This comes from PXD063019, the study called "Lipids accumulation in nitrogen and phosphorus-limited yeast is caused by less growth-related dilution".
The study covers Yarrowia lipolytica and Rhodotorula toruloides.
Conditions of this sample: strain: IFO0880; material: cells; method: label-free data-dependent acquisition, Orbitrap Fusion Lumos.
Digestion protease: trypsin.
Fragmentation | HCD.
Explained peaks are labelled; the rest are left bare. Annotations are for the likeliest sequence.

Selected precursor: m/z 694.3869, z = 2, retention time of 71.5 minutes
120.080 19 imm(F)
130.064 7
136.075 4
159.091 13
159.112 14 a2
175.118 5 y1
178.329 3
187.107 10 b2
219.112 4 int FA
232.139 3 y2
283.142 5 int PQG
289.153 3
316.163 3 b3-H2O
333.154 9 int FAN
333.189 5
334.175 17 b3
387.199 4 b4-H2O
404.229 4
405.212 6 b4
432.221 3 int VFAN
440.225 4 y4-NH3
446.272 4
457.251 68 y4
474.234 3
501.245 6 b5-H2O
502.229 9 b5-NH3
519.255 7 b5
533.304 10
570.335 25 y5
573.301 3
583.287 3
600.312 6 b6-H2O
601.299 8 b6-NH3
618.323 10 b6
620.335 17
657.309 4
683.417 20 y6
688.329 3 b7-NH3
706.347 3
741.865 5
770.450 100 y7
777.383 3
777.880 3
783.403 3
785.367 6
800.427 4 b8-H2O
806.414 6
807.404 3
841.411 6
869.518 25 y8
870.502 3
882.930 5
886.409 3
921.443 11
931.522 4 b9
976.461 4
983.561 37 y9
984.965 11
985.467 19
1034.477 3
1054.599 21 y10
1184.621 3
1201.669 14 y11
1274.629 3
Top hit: SVFANVSLLPQGR
Conf.: almost certain, 99%
Alternative assignments: n/a
PTMs: none
Elemental formula: C62H102N18O18
Intensity explained: 72%
Bonds covered: 10 of 12
Observed mass: 1386.759 Da
Cleavage: one end was not made by the enzyme